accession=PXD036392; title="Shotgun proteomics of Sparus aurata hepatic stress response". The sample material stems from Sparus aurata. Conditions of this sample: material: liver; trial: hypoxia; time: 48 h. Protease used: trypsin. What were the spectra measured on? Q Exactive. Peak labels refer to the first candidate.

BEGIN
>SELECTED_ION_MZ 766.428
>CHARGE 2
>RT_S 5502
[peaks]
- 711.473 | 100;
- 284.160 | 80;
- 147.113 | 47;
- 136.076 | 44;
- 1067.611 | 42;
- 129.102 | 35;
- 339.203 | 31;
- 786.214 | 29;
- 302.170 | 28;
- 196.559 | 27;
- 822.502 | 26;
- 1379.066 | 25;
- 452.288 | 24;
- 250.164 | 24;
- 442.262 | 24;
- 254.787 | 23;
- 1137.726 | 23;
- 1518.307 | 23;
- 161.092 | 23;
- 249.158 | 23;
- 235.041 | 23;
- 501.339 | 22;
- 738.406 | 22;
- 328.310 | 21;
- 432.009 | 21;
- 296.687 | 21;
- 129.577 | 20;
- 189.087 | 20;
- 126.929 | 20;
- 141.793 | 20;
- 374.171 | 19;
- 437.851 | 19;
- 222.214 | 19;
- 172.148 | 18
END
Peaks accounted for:
y1 +K	147.113
y4 +QLL	501.339
y6 +PI	711.473
y9 +NNQ	1067.611
b2 +ST	189.087
b3 +L	302.170
y1-H2O	129.102
y7-NH3	822.502
b3-H2O	284.160
a2	161.092
internal QPI	339.203
internal PIQL	452.288
Imm-Y	136.076
Proposed peptides:
#1 STLYNNQPIQLLK, confident
Formula: C69H114N18O21 | Monoisotopic mass: 1530.8406 Da | Intensity explained: 53% | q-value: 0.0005 | From protein: Bleomycin hydrolase (BLMH, A0A671WIL6) | Position in protein: 304-316 | Neutral mass: 1530.841 Da | Residues the ladder does not order: S1-T2, N5-Q7, P8-I9, Q10-L12